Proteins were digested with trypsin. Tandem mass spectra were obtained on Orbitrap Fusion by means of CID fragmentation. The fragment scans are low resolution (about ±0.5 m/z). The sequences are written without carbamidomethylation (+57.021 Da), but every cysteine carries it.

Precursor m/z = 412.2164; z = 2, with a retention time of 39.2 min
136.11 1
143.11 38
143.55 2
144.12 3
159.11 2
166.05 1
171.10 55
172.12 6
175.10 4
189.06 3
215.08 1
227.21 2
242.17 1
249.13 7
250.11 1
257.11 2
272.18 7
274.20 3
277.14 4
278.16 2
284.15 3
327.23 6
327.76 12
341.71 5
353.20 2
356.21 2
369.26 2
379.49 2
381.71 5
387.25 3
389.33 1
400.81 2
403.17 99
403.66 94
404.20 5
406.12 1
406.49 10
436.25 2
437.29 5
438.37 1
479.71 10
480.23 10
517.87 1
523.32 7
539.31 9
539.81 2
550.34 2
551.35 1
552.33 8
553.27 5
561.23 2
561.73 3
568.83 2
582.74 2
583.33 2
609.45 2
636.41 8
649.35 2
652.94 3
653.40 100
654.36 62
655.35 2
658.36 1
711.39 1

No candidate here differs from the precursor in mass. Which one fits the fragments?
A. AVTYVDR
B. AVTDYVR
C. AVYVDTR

Result: B, AVTDYVR. Ion types: b and y; matched: 9 for A, 12 for B and 5 for C.

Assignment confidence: 99%
Peak identities: 143.11 a2; 171.10 b2; 175.10 y1; 272.18 b3; 274.20 y2; 327.23 y5^2; 387.25 b4; 403.17 p-H2O^2; 437.29 y3; 438.37 y3 iso1; 550.34 b5; 552.33 y4; 636.41 y5-NH3; 649.35 b6; 653.40 y5